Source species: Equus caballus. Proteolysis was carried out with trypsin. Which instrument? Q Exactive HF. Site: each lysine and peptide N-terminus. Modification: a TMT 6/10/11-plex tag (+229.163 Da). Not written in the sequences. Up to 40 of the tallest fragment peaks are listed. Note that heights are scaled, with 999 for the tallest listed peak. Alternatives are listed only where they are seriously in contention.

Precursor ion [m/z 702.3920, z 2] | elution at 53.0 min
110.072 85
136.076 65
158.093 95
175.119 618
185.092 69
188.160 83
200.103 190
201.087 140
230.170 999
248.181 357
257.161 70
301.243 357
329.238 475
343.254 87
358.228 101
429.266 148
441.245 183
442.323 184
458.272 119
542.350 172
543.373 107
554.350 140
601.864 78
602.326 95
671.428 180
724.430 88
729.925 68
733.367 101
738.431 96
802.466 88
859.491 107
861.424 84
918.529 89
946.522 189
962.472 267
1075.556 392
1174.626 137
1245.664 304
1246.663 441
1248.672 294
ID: VLTQMGSPSVR
Match confidence: very strong, 99%
Could also be: nothing close
Chemical formula: C57[13C]4H107N16[15N]O18S | Calculated mass: 1402.7805 Da | Matched intensity: 61% | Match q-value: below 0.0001 | Measured neutral mass: 1402.769 Da
Ions assigned: 230.170 [whole tag], 175.119 [y1], 329.238 [b1], 1075.556 [y10], 301.243 [a1], 962.472 [y9], 946.522 [b7], 442.323 [b2], 441.245 [y4-NH3], 671.428 [b4], 458.272 [y4], 859.491 [b6], 543.373 [b3], 733.367 [y7], 602.326 [y6], 158.093 [y1-NH3], 918.529 [a7], 802.466 [b5], 861.424 [y8], 257.161 [y2-NH3], 185.092 [internal SP]